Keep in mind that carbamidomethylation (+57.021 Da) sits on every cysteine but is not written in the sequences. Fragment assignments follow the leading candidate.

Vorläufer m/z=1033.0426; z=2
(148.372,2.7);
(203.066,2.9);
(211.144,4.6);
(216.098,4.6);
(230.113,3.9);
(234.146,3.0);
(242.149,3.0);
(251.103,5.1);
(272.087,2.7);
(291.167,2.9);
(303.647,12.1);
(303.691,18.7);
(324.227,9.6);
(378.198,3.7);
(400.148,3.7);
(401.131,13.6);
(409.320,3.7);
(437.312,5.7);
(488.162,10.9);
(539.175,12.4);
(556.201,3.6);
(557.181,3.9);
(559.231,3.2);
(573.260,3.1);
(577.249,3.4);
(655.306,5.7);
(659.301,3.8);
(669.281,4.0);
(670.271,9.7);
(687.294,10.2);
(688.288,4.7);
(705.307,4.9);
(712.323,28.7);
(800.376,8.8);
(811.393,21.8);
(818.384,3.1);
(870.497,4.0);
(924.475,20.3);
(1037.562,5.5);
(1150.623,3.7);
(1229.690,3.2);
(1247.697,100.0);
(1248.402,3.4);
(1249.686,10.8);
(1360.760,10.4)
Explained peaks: {"y(3) +SGK": 291.167, "y(4) +S": 378.198, "y(6) +NY": 655.306, "y(7) +G": 712.323, "y(8) +V": 811.393, "y(9) +I": 924.475, "y(10) +I": 1037.562, "y(12) +PL": 1247.697, "y(13) +I": 1360.760, "b(2) +QS": 216.098, "b(7)": 705.307, "b(8) +I": 818.384, "y(12)-H2O": 1229.690, "b(4)-H2O": 400.148, "b(4)-NH3": 401.131, "b(5)-NH3": 488.162, "b(7)-H2O": 687.294, "b(7)-NH3": 688.288, "b(8)-H2O": 800.376, "int(SD)": 203.066, "int(IP)": 211.144, "int(YS)": 251.103, "int(LIP)": 324.227, "int(LIPL)": 437.312}
Peptide call: QSSDSSLIPLIIVGNYSSGK
Confidence: 99%
Intensity explained: 71%
Bonds covered: 10 of 19
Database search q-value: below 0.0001

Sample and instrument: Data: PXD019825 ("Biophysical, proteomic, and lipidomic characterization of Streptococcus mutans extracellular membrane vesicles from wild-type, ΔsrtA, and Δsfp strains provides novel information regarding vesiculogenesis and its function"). organism=Streptococcus mutans serotype C. Recorded for this sample: material: cytoplasmic membrane; medium: Terleckyj defined medium; genotype: wild type. Digestion was done with trypsin. Run on Q Exactive HF.